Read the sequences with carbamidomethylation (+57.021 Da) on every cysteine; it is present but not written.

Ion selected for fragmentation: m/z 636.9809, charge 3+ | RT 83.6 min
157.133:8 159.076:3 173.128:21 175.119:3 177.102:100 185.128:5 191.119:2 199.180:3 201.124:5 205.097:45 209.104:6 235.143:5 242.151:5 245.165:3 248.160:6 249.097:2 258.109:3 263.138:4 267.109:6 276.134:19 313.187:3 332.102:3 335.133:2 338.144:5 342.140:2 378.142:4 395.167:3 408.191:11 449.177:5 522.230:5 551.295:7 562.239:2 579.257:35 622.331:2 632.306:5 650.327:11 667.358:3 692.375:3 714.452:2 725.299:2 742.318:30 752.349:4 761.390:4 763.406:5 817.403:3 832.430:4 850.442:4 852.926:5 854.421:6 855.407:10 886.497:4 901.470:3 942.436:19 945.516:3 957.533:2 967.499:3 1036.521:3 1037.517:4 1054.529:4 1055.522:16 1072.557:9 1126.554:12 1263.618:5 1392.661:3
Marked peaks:
  248.160 y2 +TK
  408.191 y3 +C
  522.230 y4 +N
  579.257 y5 +G
  742.318 y6 +Y
  855.407 y7 +L
  942.436 y8 +S
  1055.522 y9 +L
  1126.554 y10 +A
  1263.618 y11 +H
  632.306 y11++
  1392.661 y12 +E
  817.403 y14++ +LQ
  852.926 y15++ +A
  205.097 b2 +GF
  276.134 b3 +A
  854.421 b8
  967.499 b9 +L
  1054.529 b10 +S
  725.299 y6-NH3
  752.349 y13-NH3++
  1036.521 b10-H2O
  177.102 a2
  157.133 internal AL-CO
  173.128 internal LS-CO
  185.128 internal AL
  201.124 internal LS
  209.104 internal HA
  242.151 internal LQ
  249.097 internal EH-H2O
  258.109 internal QE
  267.109 internal EH
  313.187 internal ALQ
  332.102 internal GNC
  335.133 internal YGN
  338.144 internal EHA
  395.167 internal QEH
  1037.517 b10-H2O isotope
Putative peptide: GFALQEHALSLYGNCTK
Confidence: near certain, 99%
PTMs: only the fixed ones
Calculated mass: 1907.9200 Da
Explained intensity: 81%
Cleavages seen: 13 of 16
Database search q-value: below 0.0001
Protein match: Ferric uptake regulation protein (fur, O30330)
Location: 118-134
Organism: Cupriavidus metallidurans

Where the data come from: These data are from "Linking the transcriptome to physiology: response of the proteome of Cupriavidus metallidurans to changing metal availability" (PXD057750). Origin (species): Cupriavidus metallidurans CH34. The sample: medium: Tris-buffered mineral salt medium with sodium gluconate. The digesting enzyme was trypsin. Acquired on Orbitrap Exploris 480 with HCD.